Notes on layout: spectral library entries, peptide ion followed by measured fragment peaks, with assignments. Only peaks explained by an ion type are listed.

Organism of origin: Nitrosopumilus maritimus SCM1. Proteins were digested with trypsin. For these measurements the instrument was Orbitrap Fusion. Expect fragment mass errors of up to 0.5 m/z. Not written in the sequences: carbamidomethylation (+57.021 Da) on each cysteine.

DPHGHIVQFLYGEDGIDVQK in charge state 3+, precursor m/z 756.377
147.14 | 11.7 [y1]
275.20 | 9.8 [y2]
350.17 | 9.2 [b3]
374.29 | 17.5 [y3]
442.80 | 54.4 [b8^2]
489.29 | 23.3 [y4]
516.34 | 83.9 [b9^2]
544.30 | 13.4 [b5]
562.35 | 9.6 [y10^2]
572.90 | 20.5 [b10^2]
629.38 | 9.5 [a6]
641.37 | 10.8 [y6-18]
654.43 | 10.0 [b11^2]
657.34 | 14.8 [b6]
659.41 | 30.1 [y6]
738.48 | 20.8 [b13-18^2 or b7-18]
774.49 | 27.7 [y7]
775.40 | 11.6 [y7 M+1]
884.51 | 31.3 [b8]
903.52 | 12.6 [y8]
960.48 | 100.0 [y9]
961.48 | 34.0 [y9 M+1]
1031.55 | 29.7 [b9]
1032.56 | 19.0 [b9 M+1]
1123.61 | 80.5 [y10]
1124.60 | 38.9 [y10 M+1]
1144.63 | 21.4 [b10]
1145.61 | 13.1 [b10 M+1]
1236.67 | 17.6 [y11]
1383.80 | 13.7 [y12]
1384.79 | 9.3 [y12 M+1]
Confidence: 99%

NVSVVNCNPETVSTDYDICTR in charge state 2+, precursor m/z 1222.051
186.10 | 10.3 [a2]
214.15 | 25.7 [b2]
283.20 | 24.9 [b3-18]
301.07 | 7.2 [b3]
382.21 | 33.5 [b4-18]
400.22 | 14.1 [b4]
436.22 | 21.3 [y3]
499.35 | 11.7 [b5]
549.34 | 19.2 [y4]
613.39 | 6.8 [b6]
664.38 | 15.3 [y5]
665.31 | 7.6 [y5 M+1]
756.34 | 9.3 [b7-17]
773.46 | 12.8 [b7]
827.41 | 17.7 [y6]
887.40 | 9.5 [b8]
942.43 | 11.7 [y7]
1013.63 | 7.1 [y17-18^2]
1043.48 | 17.0 [y8]
1096.46 | 8.8 [b10-17]
1130.56 | 100.0 [y9]
1229.62 | 24.5 [y10]
1230.63 | 8.6 [y10 M+1]
1295.78 | 6.7 [b12-18]
1330.68 | 20.3 [y11]
1331.58 | 8.8 [y11 M+1]
1556.77 | 80.1 [y13]
1557.74 | 46.2 [y13 M+1]
1670.82 | 18.0 [y14]
1671.89 | 7.2 [y14 M+1]
1830.88 | 8.9 [y15]
1831.79 | 7.0 [y15 M+1]
1944.82 | 16.3 [y16]
1945.86 | 10.0 [y16 M+1]
Confidence: 99%